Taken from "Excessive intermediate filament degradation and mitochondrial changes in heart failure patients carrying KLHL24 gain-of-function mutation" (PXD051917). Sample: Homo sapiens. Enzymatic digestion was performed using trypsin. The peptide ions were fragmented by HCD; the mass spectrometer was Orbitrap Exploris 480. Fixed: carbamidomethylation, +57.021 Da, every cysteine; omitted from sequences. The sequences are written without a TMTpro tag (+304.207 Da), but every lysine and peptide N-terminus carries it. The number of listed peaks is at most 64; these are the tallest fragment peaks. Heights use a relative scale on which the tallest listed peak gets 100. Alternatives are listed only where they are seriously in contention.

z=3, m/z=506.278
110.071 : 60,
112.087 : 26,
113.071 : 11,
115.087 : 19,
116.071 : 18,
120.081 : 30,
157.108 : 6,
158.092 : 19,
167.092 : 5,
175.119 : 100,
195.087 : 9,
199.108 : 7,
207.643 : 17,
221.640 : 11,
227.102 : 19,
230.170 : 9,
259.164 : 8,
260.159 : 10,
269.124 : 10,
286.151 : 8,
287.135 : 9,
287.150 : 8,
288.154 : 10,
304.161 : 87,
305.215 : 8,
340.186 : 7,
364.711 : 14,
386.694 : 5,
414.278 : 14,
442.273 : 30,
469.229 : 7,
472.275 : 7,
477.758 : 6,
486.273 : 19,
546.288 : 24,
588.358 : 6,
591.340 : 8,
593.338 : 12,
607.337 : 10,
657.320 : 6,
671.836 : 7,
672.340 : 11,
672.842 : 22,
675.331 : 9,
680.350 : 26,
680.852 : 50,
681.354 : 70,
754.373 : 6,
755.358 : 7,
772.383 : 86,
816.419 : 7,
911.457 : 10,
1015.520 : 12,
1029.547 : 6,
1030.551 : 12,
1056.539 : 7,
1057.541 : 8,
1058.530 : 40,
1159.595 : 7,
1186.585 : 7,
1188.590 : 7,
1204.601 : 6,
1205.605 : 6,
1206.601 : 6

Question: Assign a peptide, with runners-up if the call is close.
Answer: HFRPELEER [99%]

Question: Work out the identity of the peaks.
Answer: 175.12 y1, 304.16 y2, 546.29 y4, 675.33 y5, 772.38 y6, 386.69 y6(2+), 442.27 b1, 221.64 b1(2+), 486.27 b5(2+), 607.34 b7(2+), 157.11 y1-H2O, 158.09 y1-NH3, 286.15 y2-H2O, 287.14 y2-NH3, 657.32 y5-H2O, 754.37 y6-H2O, 755.36 y6-NH3, 911.46 y7-NH3, 1057.54 y8-H2O, 1058.53 y8-NH3, 364.71 b3-NH3(2+), 477.76 b5-NH3(2+), 414.28 a1, 199.11 internal PE-CO, 227.10 internal PE, 340.19 internal PEL, 469.23 internal PELE, 110.07 immonium H, 112.09 immonium R-NH3, 120.08 immonium F, 305.22 cleaved tag